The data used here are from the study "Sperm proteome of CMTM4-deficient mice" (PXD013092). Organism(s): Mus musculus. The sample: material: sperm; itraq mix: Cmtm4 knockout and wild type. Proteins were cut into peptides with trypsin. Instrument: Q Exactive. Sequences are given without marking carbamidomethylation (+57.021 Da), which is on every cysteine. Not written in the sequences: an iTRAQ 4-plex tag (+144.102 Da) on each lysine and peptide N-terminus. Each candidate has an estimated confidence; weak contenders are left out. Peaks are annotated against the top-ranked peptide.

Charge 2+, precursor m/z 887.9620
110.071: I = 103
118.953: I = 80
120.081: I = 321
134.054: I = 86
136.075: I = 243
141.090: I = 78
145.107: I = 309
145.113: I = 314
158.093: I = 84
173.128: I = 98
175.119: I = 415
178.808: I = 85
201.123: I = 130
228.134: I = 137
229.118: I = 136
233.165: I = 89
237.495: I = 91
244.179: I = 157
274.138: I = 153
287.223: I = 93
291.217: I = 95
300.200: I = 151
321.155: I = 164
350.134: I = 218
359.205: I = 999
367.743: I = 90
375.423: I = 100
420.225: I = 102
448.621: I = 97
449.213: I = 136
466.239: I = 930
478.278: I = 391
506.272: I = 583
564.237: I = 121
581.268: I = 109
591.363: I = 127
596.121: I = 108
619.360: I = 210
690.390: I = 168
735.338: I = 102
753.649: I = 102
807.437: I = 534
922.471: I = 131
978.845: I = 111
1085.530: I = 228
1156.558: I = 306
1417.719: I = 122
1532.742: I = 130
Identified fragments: 359.205: b2 | 466.239: y3 | 506.272: b3 | 807.437: y6 | 175.119: y1 | 478.278: a3 | 120.081: Imm-F | 1156.558: y9 | 136.075: Imm-Y | 1085.530: y8 | 350.134: AYD internal | 619.360: b4 | 690.390: b5 | 321.155: y2-NH3 | 244.179: b1 | 449.213: y3-NH3 | 229.118: DI internal | 922.471: y7 | 201.123: DI-CO internal | 591.363: a4 | 564.237: y4-NH3 | 581.268: y4 | 158.093: y1-NH3
Interpretation: VDFLAYDILDQYR [confident, 99%]
Calculated mass: 1773.9059 Da | Precursor error: +2.0 ppm | Matched intensity: 69% | Cleavages seen: 10 of 12 | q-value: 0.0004 | Cleavage: one end was not made by the enzyme